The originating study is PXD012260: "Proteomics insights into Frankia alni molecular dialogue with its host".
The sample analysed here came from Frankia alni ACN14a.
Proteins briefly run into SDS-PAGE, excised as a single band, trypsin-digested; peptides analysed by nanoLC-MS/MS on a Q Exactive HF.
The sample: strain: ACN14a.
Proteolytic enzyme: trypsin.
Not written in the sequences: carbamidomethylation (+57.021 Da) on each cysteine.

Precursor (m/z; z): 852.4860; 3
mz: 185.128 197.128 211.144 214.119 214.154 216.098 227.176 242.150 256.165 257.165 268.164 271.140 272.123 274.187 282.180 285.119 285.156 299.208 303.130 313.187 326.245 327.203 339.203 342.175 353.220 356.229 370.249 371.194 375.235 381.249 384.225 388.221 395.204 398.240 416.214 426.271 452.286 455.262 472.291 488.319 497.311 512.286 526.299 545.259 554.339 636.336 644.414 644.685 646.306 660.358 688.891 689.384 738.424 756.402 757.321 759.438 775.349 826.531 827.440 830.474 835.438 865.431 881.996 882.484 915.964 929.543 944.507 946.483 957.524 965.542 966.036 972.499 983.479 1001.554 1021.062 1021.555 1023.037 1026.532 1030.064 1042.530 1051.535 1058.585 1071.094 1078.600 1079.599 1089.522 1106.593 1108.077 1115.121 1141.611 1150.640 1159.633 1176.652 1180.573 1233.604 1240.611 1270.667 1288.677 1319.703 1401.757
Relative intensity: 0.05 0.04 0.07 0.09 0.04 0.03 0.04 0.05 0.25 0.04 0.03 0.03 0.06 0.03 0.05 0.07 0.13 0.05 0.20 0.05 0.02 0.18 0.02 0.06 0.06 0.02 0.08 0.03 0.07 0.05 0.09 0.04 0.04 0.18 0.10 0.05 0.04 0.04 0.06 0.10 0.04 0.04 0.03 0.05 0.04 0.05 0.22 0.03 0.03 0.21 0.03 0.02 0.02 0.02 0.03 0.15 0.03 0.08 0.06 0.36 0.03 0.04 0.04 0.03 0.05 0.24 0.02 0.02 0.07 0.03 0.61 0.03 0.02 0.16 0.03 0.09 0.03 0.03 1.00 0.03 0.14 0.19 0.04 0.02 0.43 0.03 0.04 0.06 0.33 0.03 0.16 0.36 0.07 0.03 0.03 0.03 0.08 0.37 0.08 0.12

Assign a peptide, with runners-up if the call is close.
AALAAVGAPATWVLANHDVVRPVTR
Conf.: very likely

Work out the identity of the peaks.
int AL 185.128
int PV 197.128
int AAV 242.150
b3 256.165
a4 299.208
b4 327.203
a5 370.249
y3 375.235
b5 398.240
y4-NH3 455.262
y4 472.291
b6 497.311
b7 554.339
y12(2+) 688.891
y13(2+) 738.424
y7 826.531
y15(2+) 881.996
y17-NH3(2+) 957.524
y17(2+) 966.036
y18(2+) 1001.554
y19-H2O(2+) 1021.062
y19-NH3(2+) 1021.555
y19(2+) 1030.064
y20-NH3(2+) 1071.094
y9 1078.600
y20(2+) 1079.599
y21-NH3(2+) 1106.593
y21(2+) 1115.121
y22(2+) 1150.640

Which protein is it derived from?
Alpha-1,4-glucosidase (aglA, Q0RPN5), residues 346 to 370.

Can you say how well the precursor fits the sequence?
Error +9.0 ppm vs. calculated m/z 852.4784.

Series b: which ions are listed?
b3, b4, b5, b6 and b7.

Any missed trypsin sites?
No missed sites.